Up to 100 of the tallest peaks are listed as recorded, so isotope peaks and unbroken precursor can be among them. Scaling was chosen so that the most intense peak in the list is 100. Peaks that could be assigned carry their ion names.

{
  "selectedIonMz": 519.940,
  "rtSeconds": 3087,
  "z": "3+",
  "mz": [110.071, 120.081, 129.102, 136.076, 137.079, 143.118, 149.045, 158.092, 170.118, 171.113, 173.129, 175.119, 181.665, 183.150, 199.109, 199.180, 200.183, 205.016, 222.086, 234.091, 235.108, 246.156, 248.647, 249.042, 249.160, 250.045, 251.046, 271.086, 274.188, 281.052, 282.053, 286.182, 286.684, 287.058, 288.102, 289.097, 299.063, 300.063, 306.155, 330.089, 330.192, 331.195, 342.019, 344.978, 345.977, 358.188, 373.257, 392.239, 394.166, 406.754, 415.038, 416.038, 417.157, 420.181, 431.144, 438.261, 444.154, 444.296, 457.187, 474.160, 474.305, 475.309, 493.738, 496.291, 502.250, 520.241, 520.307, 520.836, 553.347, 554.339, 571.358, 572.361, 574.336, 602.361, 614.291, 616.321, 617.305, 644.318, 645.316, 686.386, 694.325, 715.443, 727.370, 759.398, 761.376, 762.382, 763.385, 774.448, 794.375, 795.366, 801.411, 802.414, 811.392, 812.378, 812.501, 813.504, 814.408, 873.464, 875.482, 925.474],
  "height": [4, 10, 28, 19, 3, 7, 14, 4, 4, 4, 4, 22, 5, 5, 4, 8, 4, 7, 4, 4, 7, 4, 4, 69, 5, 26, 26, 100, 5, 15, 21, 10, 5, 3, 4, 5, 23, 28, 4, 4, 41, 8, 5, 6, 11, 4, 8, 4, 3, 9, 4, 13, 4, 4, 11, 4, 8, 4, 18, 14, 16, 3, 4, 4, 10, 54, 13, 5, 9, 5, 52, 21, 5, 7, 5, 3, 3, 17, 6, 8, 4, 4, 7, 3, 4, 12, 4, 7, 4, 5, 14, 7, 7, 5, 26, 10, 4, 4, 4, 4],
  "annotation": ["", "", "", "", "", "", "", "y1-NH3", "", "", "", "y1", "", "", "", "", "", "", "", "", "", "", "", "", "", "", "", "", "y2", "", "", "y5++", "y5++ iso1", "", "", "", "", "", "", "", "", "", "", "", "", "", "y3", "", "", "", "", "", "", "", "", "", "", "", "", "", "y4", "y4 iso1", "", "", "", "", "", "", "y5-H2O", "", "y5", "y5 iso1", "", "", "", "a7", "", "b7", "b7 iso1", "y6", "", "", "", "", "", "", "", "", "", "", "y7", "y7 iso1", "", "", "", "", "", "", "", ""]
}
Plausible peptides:
1. KVAAGC[+57.0215]GLDDPTVVR (confident, 99%)
PTMs: carbamidomethylation on C6; Molecular formula: C65H112N20O22S; Cleavages seen: 8 of 14; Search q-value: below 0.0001; Taxon: Mycobacterium tuberculosis; Precursor neutral mass: 1556.798 Da; Residues whose order the peaks leave open: K1-G7

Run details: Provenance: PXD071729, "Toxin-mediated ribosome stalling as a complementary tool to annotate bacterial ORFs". Sample source (organism): Mycobacterium tuberculosis H37Rv. Enzymatic digestion was performed using trypsin. Spectra were acquired on Orbitrap Eclipse.